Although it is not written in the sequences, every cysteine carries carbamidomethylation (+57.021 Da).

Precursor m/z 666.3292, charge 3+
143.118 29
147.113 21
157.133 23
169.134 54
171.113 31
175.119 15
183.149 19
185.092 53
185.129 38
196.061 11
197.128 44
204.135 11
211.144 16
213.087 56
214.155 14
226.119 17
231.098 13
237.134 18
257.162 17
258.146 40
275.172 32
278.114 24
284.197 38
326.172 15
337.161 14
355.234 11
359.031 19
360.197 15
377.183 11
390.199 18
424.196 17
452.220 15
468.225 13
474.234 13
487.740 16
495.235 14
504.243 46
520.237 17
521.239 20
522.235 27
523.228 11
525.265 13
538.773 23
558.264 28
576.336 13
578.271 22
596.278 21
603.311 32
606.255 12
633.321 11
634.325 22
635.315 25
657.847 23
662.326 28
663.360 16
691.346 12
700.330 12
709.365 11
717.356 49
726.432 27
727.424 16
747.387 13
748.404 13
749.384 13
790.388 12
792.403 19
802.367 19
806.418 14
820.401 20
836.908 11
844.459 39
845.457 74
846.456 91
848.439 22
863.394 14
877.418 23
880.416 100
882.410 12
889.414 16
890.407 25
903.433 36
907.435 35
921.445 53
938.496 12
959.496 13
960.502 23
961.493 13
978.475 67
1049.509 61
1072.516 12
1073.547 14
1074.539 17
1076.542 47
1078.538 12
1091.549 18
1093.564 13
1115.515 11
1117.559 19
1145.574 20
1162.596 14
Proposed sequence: DPLGAAHSATPVYNVNDQK
How sure: 99%
Elemental formula: C86H133N25O30 | Theoretical neutral mass: 1995.9650 Da | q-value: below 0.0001 | Neutral mass: 1995.966 Da | Residues whose order the peaks leave open: D1-P2, G4-A6, S8-A9, P11-V12
Ion assignments: y(1) (147.113); y(2) (275.172); y(3) (390.199); y(4) (504.243); y(5) (603.311); y(6) (717.356); y(7) (880.416); y(9) (1076.542); y(9)++ (538.773); b(2) (213.087); b(3) (326.172); b(6) (525.265); b(7) (662.326); b(9) (820.401); b(10) (921.445); b(12) (1117.559); y(2)-H2O (257.162); y(2)-NH3 (258.146); y(6)-NH3 (700.330); y(7)-NH3 (863.394); b(10)-H2O (903.433); b(10)-H2O++ (452.220); a(2) (185.092); a(9) (792.403); internal GAAH (337.161); internal VYN (377.183); internal PVYN (474.234)
Probable co-eluting peptide: GILAADESTGTIGK (2+), giving b(2) (171.113); y(2) (204.135); b(3) (284.197); b(4) (355.234); y(6) (576.336); y(9) (907.435); y(10) (978.475); y(11) (1049.509); y(12) (1162.596)

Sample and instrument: Proteolysis: trypsin. The data were collected using HCD fragmentation.